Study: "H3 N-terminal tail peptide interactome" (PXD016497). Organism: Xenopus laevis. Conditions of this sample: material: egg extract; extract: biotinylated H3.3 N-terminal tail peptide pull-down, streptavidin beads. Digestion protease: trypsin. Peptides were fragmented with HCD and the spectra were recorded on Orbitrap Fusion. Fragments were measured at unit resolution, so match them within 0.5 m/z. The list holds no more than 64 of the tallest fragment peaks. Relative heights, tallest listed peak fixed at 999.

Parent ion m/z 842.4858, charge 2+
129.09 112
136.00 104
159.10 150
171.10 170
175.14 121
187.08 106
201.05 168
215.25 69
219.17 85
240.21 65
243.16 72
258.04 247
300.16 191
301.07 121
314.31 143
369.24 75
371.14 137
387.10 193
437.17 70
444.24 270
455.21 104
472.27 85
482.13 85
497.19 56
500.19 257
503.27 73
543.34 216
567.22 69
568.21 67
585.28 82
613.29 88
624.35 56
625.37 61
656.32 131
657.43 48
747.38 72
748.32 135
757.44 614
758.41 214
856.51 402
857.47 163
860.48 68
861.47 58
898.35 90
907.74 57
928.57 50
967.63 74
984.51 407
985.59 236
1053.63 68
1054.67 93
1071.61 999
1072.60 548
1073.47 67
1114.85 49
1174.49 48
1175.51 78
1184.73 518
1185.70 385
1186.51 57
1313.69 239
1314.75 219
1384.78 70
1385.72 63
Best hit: IGEAELSQVTIVGIVR
Match probability: 99%
Mods: none; Formula: C74H130N20O24; Theoretical neutral mass: 1682.9567 Da; Error: +0.2 ppm; Share of listed intensity explained: 72%; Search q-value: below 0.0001; Protein match: Replication protein A 32 kDa subunit-A (rpa2-a, Q6IP18); Residues: 69-84; Organism: Xenopus laevis; Neutral mass: 1682.957 Da
What each peak is:
y10	1071.61
y7	757.44
y10 13C	1072.60
y11	1184.73
y9	984.51
y8	856.51
y11 13C	1185.70
y4	444.24
b5	500.19
y12	1313.69
y9 13C	985.59
y12 13C	1314.75
y5	543.34
y7 13C	758.41
y3	387.10
b3	300.16
b2	171.10
y8 13C	857.47
b4	371.14
y6	656.32
y1	175.14
y10-17	1054.67
b6	613.29
b5-18	482.13
a5	472.27
a6	585.28
y3-18	369.24
y9-17	967.63
y13	1384.78
y10-18	1053.63
y13 13C	1385.72